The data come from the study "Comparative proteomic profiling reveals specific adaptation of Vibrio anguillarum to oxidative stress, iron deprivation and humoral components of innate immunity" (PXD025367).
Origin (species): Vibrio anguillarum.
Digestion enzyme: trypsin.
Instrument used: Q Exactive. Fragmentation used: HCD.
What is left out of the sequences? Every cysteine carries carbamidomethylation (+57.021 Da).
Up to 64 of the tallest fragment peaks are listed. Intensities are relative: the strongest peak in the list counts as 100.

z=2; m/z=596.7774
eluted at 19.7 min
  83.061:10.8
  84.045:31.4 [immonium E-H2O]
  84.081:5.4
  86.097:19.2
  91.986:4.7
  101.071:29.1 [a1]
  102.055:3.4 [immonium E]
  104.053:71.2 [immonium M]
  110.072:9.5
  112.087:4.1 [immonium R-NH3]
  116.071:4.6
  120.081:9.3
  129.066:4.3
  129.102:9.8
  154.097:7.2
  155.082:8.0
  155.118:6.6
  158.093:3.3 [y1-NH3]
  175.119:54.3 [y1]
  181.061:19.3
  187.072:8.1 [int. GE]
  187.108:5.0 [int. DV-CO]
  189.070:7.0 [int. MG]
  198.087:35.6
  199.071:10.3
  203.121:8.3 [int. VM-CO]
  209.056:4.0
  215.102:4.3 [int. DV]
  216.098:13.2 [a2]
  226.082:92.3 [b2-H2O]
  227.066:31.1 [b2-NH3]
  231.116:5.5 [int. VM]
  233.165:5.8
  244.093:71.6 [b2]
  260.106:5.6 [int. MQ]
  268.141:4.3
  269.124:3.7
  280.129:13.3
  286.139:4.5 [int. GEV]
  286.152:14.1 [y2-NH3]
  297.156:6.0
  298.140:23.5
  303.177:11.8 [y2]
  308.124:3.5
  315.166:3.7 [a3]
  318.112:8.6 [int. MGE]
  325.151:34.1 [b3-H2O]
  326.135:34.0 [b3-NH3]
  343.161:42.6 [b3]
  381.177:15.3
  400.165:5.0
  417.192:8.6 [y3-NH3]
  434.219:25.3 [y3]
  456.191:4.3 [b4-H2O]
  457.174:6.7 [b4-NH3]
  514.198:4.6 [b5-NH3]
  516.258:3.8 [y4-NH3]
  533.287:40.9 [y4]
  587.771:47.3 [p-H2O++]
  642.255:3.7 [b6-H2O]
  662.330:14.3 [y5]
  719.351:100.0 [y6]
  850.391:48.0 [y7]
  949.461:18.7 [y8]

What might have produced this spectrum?
QDVMGEVMQR
Probability correct: 0.99

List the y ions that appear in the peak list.
y1, y2, y3, y4, y5, y6, y7 and y8.

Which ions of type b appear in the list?
b2 and b3.

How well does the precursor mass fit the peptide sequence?
The deviation from the calculated m/z of 596.7761 is +2.2 ppm.